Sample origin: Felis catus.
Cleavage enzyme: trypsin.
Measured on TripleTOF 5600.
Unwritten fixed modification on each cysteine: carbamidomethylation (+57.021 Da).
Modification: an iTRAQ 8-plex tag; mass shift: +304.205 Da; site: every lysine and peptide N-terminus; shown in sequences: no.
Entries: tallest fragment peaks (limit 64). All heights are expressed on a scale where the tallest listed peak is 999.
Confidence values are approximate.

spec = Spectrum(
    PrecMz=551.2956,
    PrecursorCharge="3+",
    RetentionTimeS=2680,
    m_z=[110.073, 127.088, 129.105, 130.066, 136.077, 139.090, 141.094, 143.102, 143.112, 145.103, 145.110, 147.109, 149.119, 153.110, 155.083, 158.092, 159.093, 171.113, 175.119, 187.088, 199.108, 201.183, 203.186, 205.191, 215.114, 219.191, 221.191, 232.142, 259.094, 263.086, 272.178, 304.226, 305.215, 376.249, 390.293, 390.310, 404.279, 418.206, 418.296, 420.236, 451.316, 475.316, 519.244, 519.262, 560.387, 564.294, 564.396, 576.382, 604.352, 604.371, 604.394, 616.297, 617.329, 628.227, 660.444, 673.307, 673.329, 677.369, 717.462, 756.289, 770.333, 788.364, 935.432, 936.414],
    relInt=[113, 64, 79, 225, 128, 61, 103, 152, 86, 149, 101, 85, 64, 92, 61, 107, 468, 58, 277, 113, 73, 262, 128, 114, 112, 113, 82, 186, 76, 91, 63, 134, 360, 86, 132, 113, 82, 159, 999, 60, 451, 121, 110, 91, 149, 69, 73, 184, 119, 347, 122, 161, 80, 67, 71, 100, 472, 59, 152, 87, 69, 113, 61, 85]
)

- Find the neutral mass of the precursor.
  By the relation M = (m/z − 1.00728) × 3, M is 1650.865 Da.

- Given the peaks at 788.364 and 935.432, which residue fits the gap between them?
  The gap equals 147.068 and corresponds to phenylalanine (F), which has a residue mass of 147.068.

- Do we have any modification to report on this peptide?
  No, there is none to report.

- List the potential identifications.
  IWIFDGPTGEGR [almost certain, 99%]

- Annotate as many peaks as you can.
  175.119 (y1), 232.142 (y2), 418.206 (y4), 519.244 (y5), 616.297 (y6), 673.329 (y7), 788.364 (y8), 935.432 (y9), 418.296 (b1), 604.371 (b2), 717.462 (b3), 158.092 (y1-NH3), 215.114 (y2-NH3), 770.333 (y8-H2O), 576.382 (a2), 127.088 (GP-CO internal), 155.083 (GP internal), 171.113 (PT-CO internal), 199.108 (PT internal), 159.093 (W immonium), 305.215 (tag ion)

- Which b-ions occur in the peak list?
  b1, b2 and b3.